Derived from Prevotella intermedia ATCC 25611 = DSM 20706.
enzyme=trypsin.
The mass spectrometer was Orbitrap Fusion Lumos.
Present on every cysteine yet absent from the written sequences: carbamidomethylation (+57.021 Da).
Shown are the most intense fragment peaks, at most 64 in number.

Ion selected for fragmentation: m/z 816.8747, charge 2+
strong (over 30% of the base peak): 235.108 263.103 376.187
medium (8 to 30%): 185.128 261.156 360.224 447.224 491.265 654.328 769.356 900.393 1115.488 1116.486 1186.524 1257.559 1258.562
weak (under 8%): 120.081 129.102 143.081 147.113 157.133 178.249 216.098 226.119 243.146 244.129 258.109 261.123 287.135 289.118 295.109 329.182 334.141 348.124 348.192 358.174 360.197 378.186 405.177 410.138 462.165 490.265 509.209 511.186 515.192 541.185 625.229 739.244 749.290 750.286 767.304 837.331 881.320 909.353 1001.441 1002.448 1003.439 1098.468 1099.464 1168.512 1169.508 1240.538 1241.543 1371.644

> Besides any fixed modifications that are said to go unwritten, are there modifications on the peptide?
No modifications to list.

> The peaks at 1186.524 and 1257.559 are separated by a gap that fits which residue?
Taking the difference yields 71.035, in agreement with alanine (A), residue mass 71.037.

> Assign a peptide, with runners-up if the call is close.
DFIAANTMDYMVNK (near certain)

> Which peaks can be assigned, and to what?
263.103,b2
235.108,a2
376.187,b3
261.156,y2
1258.562,y11 M+1
491.265,y4
1186.524,y10
1257.559,y11
360.224,y3
654.328,y5
447.224,b4
1116.486,y9 M+1
1115.488,y9
185.128,int. IA
769.356,y6
900.393,y7
410.138,int. MDY
358.174,b3-H2O
129.102,y1-H2O
1099.464,y9-NH3 M+1
1002.448,y8 M+1
120.081,F immonium
1001.441,y8
147.113,y1
244.129,y2-NH3
1098.468,y9-NH3
462.165,int. NTMD
1169.508,y10-NH3
216.098,int. NT
157.133,int. IA-CO
1240.538,y11-NH3
348.124,int. TMD
509.209,int. DYMV
287.135,int. ANT
348.192,a3
1168.512,y10-H2O
243.146,y2-H2O
511.186,int. TMDY
143.081,int. AA
295.109,int. YM

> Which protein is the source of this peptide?
Aminopeptidase (CTM62_00280, A0A2D3L420), residues 375 to 388; the same sequence is also encoded elsewhere (other genes: 5).